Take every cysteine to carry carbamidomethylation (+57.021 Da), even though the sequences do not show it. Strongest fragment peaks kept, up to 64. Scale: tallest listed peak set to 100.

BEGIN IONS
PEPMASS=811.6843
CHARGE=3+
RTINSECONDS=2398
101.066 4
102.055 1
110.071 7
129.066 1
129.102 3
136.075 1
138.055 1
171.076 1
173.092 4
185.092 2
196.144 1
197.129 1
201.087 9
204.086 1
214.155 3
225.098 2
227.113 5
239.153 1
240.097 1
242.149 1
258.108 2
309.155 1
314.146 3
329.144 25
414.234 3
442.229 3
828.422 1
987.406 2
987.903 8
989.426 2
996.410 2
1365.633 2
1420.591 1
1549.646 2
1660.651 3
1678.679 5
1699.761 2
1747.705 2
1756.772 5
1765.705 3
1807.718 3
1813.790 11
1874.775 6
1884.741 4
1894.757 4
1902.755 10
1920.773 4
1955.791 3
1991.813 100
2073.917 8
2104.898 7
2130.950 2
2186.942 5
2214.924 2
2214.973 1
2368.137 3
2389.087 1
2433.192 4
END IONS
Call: AEQIPSFNNCGTREQEEESHA
Reliability: probable
PTMs: only the fixed ones | Precursor mass error: +0.5 ppm | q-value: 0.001 | Protein match: G/T mismatch-specific thymine DNA glycosylase (Tdg, P56581) | Location: 401-421 | Precursor neutral mass: 2432.031 Da | Stretches of unproven order: A1-E2, N8-E18, H20-A21
Explained peaks:
227.113 y2
314.146 y3
1660.651 y14
1807.718 y15
1894.757 y16
1991.813 y17
996.410 y17²⁺
2104.898 y18
201.087 b2
329.144 b3
442.229 b4
987.903 y17-NH3²⁺
173.092 a2
414.234 a4
185.092 PS internal
214.155 QI-CO internal
225.098 SH internal
240.097 EQ-H2O internal
242.149 QI internal
258.108 EQ internal
102.055 imm(E)
110.071 imm(H)

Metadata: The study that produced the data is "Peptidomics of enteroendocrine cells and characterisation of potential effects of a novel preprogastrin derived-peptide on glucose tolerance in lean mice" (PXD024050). Sample from Mus musculus. Digestion protocol: none (no protease). The spectra were recorded on Q Exactive.